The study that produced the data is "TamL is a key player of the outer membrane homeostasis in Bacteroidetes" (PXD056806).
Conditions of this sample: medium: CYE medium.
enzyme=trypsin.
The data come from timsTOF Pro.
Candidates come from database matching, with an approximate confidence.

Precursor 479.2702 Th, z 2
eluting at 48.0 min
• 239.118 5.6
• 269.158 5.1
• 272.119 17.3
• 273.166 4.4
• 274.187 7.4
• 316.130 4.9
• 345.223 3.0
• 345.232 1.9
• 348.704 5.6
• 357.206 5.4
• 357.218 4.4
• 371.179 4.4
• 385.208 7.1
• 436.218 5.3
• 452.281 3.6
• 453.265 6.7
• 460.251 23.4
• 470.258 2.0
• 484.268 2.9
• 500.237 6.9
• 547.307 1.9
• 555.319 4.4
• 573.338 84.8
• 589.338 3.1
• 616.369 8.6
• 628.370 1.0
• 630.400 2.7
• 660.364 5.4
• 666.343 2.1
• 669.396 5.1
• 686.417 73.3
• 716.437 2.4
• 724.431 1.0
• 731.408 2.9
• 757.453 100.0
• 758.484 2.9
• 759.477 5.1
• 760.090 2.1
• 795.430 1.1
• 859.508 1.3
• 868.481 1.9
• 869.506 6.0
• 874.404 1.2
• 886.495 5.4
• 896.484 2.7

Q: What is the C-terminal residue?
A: R, arginine.

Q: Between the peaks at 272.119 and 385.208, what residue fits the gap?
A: The spacing comes out at 113.089. That corresponds to leucine or isoleucine (L/I), residue mass 113.084.

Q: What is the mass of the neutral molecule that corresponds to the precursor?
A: Evaluating 2 × (m/z − 1.00728) gives 956.526 Da.

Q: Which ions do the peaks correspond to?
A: y7 757.453, y5 573.338, y6 686.417, y4 460.251, b3 272.119, y2 274.187, b4 385.208, y8 886.495, y6-NH3 669.396, y5-H2O 555.319, y3 345.223, b7-H2O 666.343, parent-H2O^2 470.258, y8-H2O 868.481

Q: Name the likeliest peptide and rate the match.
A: AQ(deam)ALLDAVR
Est. probability: 99%
Competing matches: none

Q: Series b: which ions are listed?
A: b3 and b4.

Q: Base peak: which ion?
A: m/z 757.453 is identified as y7, representing the last 7 residues (ALLDAVR), charge 1+.

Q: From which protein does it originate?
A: Starch-binding associating with outer membrane (SAMN05444388_101373, A0A1M5GES7), residues 429 to 437; number of other genes with the same peptide: 1.

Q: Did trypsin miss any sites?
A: Missed sites: 0.